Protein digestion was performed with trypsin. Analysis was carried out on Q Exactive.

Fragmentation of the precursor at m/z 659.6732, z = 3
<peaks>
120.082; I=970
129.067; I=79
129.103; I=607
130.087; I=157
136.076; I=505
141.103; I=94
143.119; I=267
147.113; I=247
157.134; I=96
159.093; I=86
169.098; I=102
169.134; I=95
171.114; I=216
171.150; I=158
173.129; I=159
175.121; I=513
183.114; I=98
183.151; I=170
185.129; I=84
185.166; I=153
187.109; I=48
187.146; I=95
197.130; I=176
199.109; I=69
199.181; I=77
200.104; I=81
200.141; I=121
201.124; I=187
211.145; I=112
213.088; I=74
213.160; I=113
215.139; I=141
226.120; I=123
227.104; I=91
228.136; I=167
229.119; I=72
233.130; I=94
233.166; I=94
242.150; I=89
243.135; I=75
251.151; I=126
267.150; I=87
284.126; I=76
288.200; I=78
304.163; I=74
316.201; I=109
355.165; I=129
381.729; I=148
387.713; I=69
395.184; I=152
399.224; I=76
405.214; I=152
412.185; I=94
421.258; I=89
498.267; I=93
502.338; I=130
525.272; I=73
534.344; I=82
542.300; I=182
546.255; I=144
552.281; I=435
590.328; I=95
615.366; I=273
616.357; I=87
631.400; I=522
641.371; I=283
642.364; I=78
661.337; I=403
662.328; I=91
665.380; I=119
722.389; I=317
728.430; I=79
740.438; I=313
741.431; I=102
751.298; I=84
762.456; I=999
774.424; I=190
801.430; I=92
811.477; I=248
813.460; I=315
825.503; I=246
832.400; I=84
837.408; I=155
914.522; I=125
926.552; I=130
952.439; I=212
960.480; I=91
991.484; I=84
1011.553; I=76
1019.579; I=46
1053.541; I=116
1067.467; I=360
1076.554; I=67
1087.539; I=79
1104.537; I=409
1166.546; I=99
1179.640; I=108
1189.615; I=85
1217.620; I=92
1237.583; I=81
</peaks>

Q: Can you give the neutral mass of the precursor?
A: By the relation M = (m/z − 1.00728) × 3, M is 1975.998 Da.

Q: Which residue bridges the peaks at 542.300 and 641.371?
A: Difference 99.071, in line with valine (V) (residue mass 99.068).

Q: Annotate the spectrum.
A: y1 at 175.121; y2 at 304.163; y3 at 405.214; y4 at 552.281; y6 at 722.389; y7 at 837.408; y8 at 952.439; y9 at 1067.467; y10 at 1166.546; y11 at 1237.583; b5 at 542.300; b6 at 641.371; b7 at 740.438; b8 at 811.477; b2-NH3 at 169.098; b4-NH3 at 412.185; b5-NH3 at 525.272; imm(F) at 120.082

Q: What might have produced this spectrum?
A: KGENLVVAVDDDGLFTER
Chance of being right: 0.99

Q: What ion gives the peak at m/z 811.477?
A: The peak at m/z 811.477 comes from b8, that is, the first 8 residues (KGENLVVA), charge 1+.